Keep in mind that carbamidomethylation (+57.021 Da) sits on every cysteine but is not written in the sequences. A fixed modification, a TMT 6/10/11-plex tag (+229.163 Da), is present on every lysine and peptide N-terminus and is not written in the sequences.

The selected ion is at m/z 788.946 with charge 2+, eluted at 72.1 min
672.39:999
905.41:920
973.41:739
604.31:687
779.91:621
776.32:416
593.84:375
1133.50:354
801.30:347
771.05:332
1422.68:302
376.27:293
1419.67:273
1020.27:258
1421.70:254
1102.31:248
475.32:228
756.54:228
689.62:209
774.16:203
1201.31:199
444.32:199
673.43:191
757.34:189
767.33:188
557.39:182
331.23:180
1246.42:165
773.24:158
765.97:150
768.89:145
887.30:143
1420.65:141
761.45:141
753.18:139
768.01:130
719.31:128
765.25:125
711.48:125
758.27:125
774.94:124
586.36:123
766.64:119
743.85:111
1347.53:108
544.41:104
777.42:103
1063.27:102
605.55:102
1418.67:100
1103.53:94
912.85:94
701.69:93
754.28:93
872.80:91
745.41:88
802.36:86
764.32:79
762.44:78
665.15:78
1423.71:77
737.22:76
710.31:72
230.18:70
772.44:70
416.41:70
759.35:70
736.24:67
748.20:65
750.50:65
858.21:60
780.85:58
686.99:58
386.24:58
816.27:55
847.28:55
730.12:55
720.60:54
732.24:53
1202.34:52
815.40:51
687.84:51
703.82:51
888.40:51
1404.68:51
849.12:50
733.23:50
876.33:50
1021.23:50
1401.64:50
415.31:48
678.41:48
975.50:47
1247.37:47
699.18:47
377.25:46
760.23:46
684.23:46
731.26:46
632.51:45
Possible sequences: {"TILDEGDEVK": "99%"}
PTMs: only the fixed ones | Monoisotopic mass: 1575.8761 Da | Intensity explained: 50% | Backbone bonds with an ion: 9 of 9 | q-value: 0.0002 | From protein: Protein Jade-3 (JADE3, Q92613) | Residues: 348-357 | Order not fixed by the main ion series: none
Fragment assignments: 331.23 b1, 376.27 y1, 377.25 y1 iso1, 416.41 a2, 444.32 b2, 475.32 y2, 557.39 b3, 586.36 y3-H2O, 604.31 y3, 672.39 b4, 673.43 b4 iso1, 719.31 y4, 776.32 y5, 777.42 y5 iso1, 779.91 p-H2O^2, 801.30 b5, 802.36 b5 iso1, 858.21 b6, 887.30 y6-H2O, 905.41 y6, 973.41 b7, 1020.27 y7, 1021.23 y7 iso1, 1102.31 b8, 1133.50 y8, 1246.42 y9, 1247.37 y9 iso1

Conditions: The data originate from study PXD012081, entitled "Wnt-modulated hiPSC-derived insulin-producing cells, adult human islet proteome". Source species: Homo sapiens. Recorded for this sample: run type: fraction series; material: hiPSC-derived pancreatic endocrine cells and adult pancreatic islets (mixed in TMT pool); extract: basic pH reversed-phase peptide fraction. Digestion: trypsin. Measured on Orbitrap Fusion (CID). Fragments were measured at unit resolution, so match them within 0.5 m/z.